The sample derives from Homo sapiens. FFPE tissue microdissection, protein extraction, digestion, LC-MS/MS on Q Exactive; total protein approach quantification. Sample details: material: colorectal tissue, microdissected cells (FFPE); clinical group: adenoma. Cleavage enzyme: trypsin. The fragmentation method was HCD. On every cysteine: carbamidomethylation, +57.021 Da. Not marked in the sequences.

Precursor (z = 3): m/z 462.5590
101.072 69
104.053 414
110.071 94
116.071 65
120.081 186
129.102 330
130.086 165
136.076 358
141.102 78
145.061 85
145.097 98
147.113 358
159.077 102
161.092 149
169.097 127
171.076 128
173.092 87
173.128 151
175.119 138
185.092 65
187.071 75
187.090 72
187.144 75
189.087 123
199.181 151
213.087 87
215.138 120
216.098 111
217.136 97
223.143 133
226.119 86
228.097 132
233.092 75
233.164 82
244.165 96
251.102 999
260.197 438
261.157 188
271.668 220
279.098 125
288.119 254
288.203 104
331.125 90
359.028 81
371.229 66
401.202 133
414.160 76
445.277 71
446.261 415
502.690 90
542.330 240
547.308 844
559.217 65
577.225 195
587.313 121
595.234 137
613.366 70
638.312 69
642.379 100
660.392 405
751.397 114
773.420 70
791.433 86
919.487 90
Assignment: DYTSGAMLTGELK (very strong, 99%)
Error: +0.5 ppm
Intensity explained: 65%
Bond coverage: 8 of 12
Measured neutral mass: 1384.655 Da
Ions assigned: 104.053 -> imm M, 129.102 -> y1-H2O, 130.086 -> y1-NH3, 136.076 -> imm Y, 145.061 -> int(SG), 147.113 -> y1, 159.077 -> int(TG), 161.092 -> int(TS-CO), 171.076 -> int(TS-H2O), 187.071 -> int(GE), 187.144 -> int(LT-CO), 189.087 -> int(TS), 215.138 -> int(LT), 216.098 -> int(SGA), 251.102 -> a2, 260.197 -> y2, 279.098 -> b2, 288.119 -> int(TGE), 371.229 -> y3-H2O, 401.202 -> int(LTGE), 446.261 -> y4, 547.308 -> y5, 577.225 -> b6-H2O, 595.234 -> b6, 642.379 -> y6-H2O, 660.392 -> y6, 773.420 -> y7-H2O, 791.433 -> y7, 919.487 -> y9